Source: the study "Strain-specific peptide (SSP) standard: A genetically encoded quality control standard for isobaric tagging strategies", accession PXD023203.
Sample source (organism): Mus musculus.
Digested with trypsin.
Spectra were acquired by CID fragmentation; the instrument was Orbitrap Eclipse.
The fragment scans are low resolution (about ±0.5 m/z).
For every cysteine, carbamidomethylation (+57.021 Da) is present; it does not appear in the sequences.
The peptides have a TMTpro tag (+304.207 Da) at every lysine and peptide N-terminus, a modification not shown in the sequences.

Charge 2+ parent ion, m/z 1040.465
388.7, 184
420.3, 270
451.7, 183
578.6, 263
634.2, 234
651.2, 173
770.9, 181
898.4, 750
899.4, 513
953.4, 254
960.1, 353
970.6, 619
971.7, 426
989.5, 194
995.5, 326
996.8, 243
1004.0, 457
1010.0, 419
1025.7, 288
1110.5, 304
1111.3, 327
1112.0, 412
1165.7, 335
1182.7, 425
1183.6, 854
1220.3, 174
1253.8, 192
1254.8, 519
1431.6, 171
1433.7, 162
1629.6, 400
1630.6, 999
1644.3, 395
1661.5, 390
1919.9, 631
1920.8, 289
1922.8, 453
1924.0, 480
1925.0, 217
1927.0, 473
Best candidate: DCSCAPDCCQAK (99%)
Molecular formula: C69[13C]14H136N20[15N]4O29S4; Calculated monoisotopic mass: 2078.9139 Da; Explained intensity: 28%; Cleavages seen: 6 of 11; Protein match: Alanine--glyoxylate aminotransferase 2, mitochondrial (Agxt2, Q3UEG6); Measured neutral mass: 2078.915 Da; Order taken from the database: C2-C4, C8-A11
Fragment ions:
ion	m/z
b1	420.3
b5	898.4
b5 isotope	899.4
y5	970.6
y5 isotope	971.7
b6	995.5
b7	1110.5
y7	1182.7
y8	1253.8
b11	1629.6